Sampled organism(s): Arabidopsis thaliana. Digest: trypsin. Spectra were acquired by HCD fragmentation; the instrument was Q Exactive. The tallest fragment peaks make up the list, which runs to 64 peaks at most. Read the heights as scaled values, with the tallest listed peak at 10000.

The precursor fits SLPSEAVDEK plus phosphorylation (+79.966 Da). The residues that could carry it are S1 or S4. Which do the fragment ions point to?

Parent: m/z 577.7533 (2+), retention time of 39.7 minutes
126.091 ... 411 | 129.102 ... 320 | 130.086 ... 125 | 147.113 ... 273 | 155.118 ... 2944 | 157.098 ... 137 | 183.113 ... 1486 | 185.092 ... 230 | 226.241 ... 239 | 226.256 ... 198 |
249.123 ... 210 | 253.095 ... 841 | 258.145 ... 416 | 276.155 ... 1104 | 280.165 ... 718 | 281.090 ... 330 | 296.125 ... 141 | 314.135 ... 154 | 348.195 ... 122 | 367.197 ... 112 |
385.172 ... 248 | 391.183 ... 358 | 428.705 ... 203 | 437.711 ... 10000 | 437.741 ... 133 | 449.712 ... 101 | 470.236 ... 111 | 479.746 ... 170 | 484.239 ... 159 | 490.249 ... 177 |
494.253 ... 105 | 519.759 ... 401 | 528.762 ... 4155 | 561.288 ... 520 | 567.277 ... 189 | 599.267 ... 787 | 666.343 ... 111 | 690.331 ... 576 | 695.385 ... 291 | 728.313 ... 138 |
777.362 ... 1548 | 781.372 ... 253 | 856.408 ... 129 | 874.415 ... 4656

The evidence from y8^2+ at 437.711, y7 at 777.362 and y8 at 874.415 fits S1 and not S4. The answer is S1, corresponding to S(ph)LPSEAVDEK.

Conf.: firm
Labelled peaks:
147.113  y1
276.155  y2
391.183  y3
490.249  y4
561.288  y5
690.331  y6
777.362  y7
874.415  y8
437.711  y8^2+
494.253  y9^2+
281.090  b2
129.102  y1-18
130.086  y1-17
258.145  y2-18
856.408  y8-18
428.705  y8-18^2+
183.113  b2-98
280.165  b3-98
367.197  b4-98
567.277  b6-98
666.343  b7-98
781.372  b8-98
253.095  a2
528.762  precursor-98^2+
157.098  internal PS-28
185.092  internal PS
296.125  internal PSE-18
314.135  internal PSE
385.172  internal PSEA
484.239  internal PSEAV
599.267  internal PSEAVD